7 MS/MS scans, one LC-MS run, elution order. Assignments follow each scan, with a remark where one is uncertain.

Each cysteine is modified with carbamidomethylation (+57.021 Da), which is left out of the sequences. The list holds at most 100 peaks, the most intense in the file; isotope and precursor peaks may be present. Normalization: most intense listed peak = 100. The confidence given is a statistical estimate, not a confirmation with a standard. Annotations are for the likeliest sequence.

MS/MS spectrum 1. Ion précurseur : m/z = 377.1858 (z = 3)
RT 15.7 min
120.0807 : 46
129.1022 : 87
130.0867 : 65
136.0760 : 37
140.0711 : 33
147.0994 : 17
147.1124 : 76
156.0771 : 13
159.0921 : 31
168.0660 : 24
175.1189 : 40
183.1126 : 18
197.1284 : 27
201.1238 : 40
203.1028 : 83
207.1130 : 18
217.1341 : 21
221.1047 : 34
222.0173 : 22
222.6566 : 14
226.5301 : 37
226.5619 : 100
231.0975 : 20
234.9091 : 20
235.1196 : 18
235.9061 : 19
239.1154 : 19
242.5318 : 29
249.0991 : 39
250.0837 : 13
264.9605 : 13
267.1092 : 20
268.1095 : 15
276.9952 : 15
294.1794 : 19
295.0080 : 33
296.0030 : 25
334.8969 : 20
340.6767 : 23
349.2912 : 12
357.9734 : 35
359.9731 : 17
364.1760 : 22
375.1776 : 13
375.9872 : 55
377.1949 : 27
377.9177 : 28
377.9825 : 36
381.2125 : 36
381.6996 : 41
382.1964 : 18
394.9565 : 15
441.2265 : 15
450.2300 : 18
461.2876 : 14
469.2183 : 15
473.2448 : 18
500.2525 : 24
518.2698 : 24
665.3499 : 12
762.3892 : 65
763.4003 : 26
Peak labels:
- y1 +K, 147.1124
- y2 +F, 294.1794
- y3 +S, 381.2125
- y4 +H, 518.2698
- y5 +F, 665.3499
- y6 +P, 762.3892
- y6++, 381.6996
- y7++ +H, 450.2300
- b2 +TE, 231.0975
- b6++, 375.1776
- y1-H2O, 129.1022
- y1-NH3, 130.0867
- y4-H2O, 500.2525
- y7-H2O++, 441.2265
- a2, 203.1028
- PFHS internal, 469.2183
- imm. F, 120.0807
Best candidate: TEHPFHSFK (0.99)
PTMs: none
Formula: C53H72N14O14
Mass error: +0.3 ppm
Backbone bonds with an ion: 7 of 8
Measured neutral mass: 1128.536 Da
Order taken from the database: T1-E2

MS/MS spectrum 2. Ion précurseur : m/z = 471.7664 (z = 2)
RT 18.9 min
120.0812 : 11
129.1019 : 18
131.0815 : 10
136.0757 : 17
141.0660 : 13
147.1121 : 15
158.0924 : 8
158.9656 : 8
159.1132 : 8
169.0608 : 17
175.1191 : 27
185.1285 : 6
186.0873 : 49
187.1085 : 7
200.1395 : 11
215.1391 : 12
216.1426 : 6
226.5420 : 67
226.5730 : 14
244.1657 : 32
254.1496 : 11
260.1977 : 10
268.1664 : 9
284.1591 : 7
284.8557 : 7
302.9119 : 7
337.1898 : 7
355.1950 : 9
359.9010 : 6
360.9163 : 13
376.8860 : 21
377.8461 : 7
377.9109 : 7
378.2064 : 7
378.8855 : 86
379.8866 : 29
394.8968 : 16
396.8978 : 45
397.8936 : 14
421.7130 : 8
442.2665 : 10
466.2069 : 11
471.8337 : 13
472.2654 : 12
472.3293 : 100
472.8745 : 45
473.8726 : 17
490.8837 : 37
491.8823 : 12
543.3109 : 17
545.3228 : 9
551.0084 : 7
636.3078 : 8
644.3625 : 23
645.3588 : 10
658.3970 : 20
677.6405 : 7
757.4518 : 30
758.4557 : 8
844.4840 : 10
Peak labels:
- y1 +K, 147.1121
- y2 +P, 244.1657
- y4 +PT, 442.2665
- y5 +T, 543.3109
- y6 +T, 644.3625
- y7 +I, 757.4518
- b2 +AN, 186.0873
- y1-H2O, 129.1019
- b2-NH3, 169.0608
- a2, 158.0924
- y7 isotope, 758.4557
Best candidate: ANITTPTPK (0.50); ANLTTPTPK (0.50)
Leucine and isoleucine cannot be told apart here.
Measured neutral mass: 941.518 Da

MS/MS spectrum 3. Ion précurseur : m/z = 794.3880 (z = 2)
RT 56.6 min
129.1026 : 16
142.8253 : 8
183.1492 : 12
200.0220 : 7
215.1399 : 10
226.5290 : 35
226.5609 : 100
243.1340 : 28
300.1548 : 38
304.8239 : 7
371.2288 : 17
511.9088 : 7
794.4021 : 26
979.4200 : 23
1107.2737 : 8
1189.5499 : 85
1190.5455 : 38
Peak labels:
- y8, 979.4200
- y10 +PL, 1189.5499
- b2 +LE, 243.1340
- b3 +G, 300.1548
- a2, 215.1399
- y10 isotope, 1190.5455
Best candidate: LEGVPLGMEEETQR (0.90)
PTMs: none
Formula: C66H110N18O25S
Mass error: +0.3 ppm
Backbone bonds with an ion: 4 of 13
Measured neutral mass: 1586.761 Da
Order taken from the database: L1-E2, P5-L6, G7-R14

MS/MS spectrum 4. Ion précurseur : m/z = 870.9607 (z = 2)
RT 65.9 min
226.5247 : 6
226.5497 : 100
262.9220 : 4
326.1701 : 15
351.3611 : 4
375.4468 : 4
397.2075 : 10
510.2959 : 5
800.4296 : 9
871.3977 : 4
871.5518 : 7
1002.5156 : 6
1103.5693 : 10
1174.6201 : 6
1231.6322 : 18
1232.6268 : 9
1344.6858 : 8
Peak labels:
- y8, 800.4296
- y10 +TT, 1002.5156
- y11 +T, 1103.5693
- y12 +A, 1174.6201
- y13 +G, 1231.6322
- y14 +L, 1344.6858
- b3 +DPL, 326.1701
- b4 +A, 397.2075
- b5 +L, 510.2959
- y13 isotope, 1232.6268
Best candidate: DPLALGATTTPSVVGEGR (0.90)
PTMs: none
Formula: C74H125N21O27
Mass error: +0.8 ppm
Backbone bonds with an ion: 7 of 17
Measured neutral mass: 1739.907 Da
Order taken from the database: D1-L3, P11-R18

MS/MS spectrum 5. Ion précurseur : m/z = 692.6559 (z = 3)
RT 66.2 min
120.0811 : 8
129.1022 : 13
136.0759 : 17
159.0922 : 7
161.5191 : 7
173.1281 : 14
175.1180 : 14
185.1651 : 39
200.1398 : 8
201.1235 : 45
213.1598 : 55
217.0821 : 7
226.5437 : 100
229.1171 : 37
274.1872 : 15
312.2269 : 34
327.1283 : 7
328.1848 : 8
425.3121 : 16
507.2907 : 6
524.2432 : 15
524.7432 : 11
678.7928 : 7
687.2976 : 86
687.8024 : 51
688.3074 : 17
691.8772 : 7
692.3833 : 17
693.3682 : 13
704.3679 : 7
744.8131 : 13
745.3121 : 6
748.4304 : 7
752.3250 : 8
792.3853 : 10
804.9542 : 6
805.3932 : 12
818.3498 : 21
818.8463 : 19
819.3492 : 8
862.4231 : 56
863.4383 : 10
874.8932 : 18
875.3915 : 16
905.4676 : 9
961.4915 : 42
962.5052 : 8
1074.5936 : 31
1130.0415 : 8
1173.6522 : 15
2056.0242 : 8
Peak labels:
- y1 +R, 175.1180
- y8++, 524.2432
- y11++ +PND, 687.2976
- y12++ +D, 744.8131
- y13++ +F, 818.3498
- y14++ +I, 874.8932
- b2 +DL, 229.1171
- b3 +V, 328.1848
- y11-NH3++, 678.7928
- a2, 201.1235
- DPN internal, 327.1283
- imm. F, 120.0811
- y8++ isotope, 524.7432
- y11++ isotope, 687.8024
- y11++ 2nd isotope, 688.3074
- y12++ isotope, 745.3121
- y13++ isotope, 818.8463
- y13++ 2nd isotope, 819.3492
- y14++ isotope, 875.3915
Best candidate: DLVIFDPNDAEEEERER (0.90)
PTMs: none
Formula: C87H134N24O35
Mass error: +0.7 ppm
Backbone bonds with an ion: 7 of 16
Measured neutral mass: 2074.946 Da
Order taken from the database: D1-L2, P7-D9, A10-E16
Probably co-isolated: VIVIVGTVTDDVR [z=2] - b2 213.1598, y2 274.1872, b3 312.2269, b4 425.3121, y8 862.4231, y9 961.4915, y11 1173.6522

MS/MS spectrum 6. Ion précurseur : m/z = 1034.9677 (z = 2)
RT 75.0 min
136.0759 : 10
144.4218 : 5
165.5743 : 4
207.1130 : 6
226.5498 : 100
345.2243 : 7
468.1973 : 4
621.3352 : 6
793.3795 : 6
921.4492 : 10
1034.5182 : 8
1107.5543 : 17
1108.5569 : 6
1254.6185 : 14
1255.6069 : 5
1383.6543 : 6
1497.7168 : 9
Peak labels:
- y3 +GLR, 345.2243
- y5 +FE, 621.3352
- y7 +GD, 793.3795
- y8 +Q, 921.4492
- y10 +SV, 1107.5543
- y11 +F, 1254.6185
- y12 +E, 1383.6543
- y13 +N, 1497.7168
- a2, 207.1130
- imm. Y, 136.0759
- y10 isotope, 1108.5569
Best candidate: YASSYNEFSVQGDFEGLR (0.90)
PTMs: none
Formula: C92H129N23O32
Mass error: +1.7 ppm
Backbone bonds with an ion: 8 of 17
Measured neutral mass: 2067.921 Da
Order taken from the database: Y1-Y5, S9-V10, G12-D13, F14-E15, G16-R18

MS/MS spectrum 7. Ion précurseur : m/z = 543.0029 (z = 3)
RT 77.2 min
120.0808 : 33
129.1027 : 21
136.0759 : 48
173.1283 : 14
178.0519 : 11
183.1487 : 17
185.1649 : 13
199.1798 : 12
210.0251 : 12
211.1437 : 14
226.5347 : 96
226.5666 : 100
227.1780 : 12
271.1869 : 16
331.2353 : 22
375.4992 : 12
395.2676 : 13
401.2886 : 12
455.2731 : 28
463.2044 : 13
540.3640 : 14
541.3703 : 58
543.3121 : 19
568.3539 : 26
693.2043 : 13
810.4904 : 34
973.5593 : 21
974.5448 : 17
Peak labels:
- y3 +LAK, 331.2353
- y5 +PL, 541.3703
- y5++, 271.1869
- b4, 455.2731
- b5 +I, 568.3539
- b7 +IE, 810.4904
- b8 +Y, 973.5593
- y1-H2O, 129.1027
- b2-NH3++, 120.0808
- a5, 540.3640
- IP-CO internal, 183.1487
- II-CO internal, 199.1798
- IP internal, 211.1437
- II internal, 227.1780
- PLLA internal, 395.2676
- imm. Y, 136.0759
Best candidate: VRQAIIEYIPLLAK (0.90)
PTMs: none
Formula: C77H131N19O19
Mass error: +0.0 ppm
Backbone bonds with an ion: 6 of 13
Measured neutral mass: 1625.987 Da
Order taken from the database: V1-A4, I6-E7, P10-L11, L12-K14

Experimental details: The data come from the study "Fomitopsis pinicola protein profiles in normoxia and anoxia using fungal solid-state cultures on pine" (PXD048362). Species: Fomitopsis pinicola. The protease used was trypsin. Measurements were performed with Orbitrap Exploris 480 as the instrument.